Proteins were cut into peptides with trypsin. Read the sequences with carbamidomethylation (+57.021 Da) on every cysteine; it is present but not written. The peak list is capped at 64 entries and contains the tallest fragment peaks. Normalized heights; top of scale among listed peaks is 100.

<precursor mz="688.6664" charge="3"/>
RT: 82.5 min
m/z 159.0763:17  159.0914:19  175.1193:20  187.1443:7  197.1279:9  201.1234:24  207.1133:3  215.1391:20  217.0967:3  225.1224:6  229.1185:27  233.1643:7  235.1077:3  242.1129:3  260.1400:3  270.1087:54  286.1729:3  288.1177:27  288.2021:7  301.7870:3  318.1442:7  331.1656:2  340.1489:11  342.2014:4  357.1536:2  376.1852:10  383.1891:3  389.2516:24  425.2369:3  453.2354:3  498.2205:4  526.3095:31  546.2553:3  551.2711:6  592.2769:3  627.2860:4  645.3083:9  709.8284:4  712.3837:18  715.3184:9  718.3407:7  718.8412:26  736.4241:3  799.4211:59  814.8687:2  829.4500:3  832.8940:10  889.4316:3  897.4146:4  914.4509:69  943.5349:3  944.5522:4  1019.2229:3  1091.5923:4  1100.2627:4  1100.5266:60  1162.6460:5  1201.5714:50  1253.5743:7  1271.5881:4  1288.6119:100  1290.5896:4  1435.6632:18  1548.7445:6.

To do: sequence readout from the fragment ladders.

The uncharged mass of the precursor at m/z 688.6664 (3+) is 2062.977 Da.

y ions, from the C-terminus, starting at water plus a proton (19.018):
y1 175.1193: +156.1015 = R
y2 288.2021: +113.0828 = L/I
y3 389.2516: +101.0495 = T
y4 526.3095: +137.0579 = H
y5 712.3837: +186.0742 = W
y6 799.4211: +87.0374 = S
y7 914.4509: +115.0298 = D
y8 1100.5266: +186.0757 = W
y9 1201.5714: +101.0448 = T
y10 1288.6119: +87.0405 = S
y11 1435.6632: +147.0513 = F
y12 1548.7445: +113.0813 = L/I
From the last y ion up to MH+: 515.24 = a stretch of undetermined residues

The b ions, taken from the N-terminus, build up from a proton (1.007):
b2 159.0763: +158.0690 = perhaps A + S, or G + T (order unknown)
b3 288.1177: +129.0414 = E

The complement of y 1548.7445 lies 228.13 from b 288.1177: perhaps D + L/I, or E + V (order unknown)

Result: [158.0690 Da]E[228.13 Da]LFSTWDSWHTLR, incomplete where a mass is shown. Leu and Ile weigh the same, so both are written L.

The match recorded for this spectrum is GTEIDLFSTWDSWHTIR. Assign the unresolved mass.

GT weighs 158.069, for the gap of 158.0690.
ID weighs 228.111, for the gap of 228.13.
Peptide mass: 2062.975 Da (calculated).

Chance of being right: 0.99
Interpreted peaks: b2 (159.0763) | immonium W (159.0914) | y1 (175.1193) | TI-CO internal (187.1443) | TI-H2O internal (197.1279) | ID-CO internal (201.1234) | FS-CO internal (207.1133) | TI internal (215.1391) | FS-H2O internal (217.0967) | ID internal (229.1185) | FS internal (235.1077) | b3-H2O (270.1087) | b3 (288.1177) | y2 (288.2021) | IDL internal (342.2014) | DLF internal (376.1852) | b4-H2O (383.1891) | y3 (389.2516) | b5-H2O (498.2205) | y4 (526.3095) | y9-H2O++ (592.2769) | y11-NH3++ (709.8284) | y5 (712.3837) | y11++ (718.3407) | y6 (799.4211) | y7-NH3 (897.4146) | y7 (914.4509) | y8 (1100.5266) | y9 (1201.5714) | y10-NH3 (1271.5881) | y10 (1288.6119) | y11 (1435.6632) | y12 (1548.7445)